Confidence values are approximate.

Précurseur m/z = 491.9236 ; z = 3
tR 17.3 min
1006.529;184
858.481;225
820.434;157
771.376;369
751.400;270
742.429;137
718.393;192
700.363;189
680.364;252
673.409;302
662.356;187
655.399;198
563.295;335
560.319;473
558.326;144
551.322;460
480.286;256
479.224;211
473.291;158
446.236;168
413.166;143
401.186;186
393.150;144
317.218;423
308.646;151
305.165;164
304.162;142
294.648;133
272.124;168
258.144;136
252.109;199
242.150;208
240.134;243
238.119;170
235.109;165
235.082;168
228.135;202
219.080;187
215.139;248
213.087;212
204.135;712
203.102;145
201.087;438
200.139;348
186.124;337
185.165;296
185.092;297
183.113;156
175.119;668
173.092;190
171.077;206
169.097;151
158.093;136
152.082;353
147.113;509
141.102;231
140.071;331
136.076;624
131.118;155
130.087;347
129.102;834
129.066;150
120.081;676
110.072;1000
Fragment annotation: 175.12 (y1), 473.29 (y4), 560.32 (y5), 673.41 (y6), 858.48 (y8), 479.22 (b4), 308.65 (b5(2+)), 401.19 (b7(2+)), 158.09 (y1-NH3), 655.40 (y6-H2O), 152.08 (a1), 240.13 (int LSG-H2O), 258.14 (int LSG), 110.07 (H immonium)
Ranked matches:
1. (ac)-HLADHGQLSGIQR | 65%
Observed mass: 1472.749 Da

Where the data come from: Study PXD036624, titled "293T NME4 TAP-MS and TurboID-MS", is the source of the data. The sample originates from Homo sapiens. Experimental condition: strain: HEK293T; material: cells; treatment: bait: NME4. Cleaved with trypsin. Spectra were recorded on Q Exactive HF using HCD fragmentation.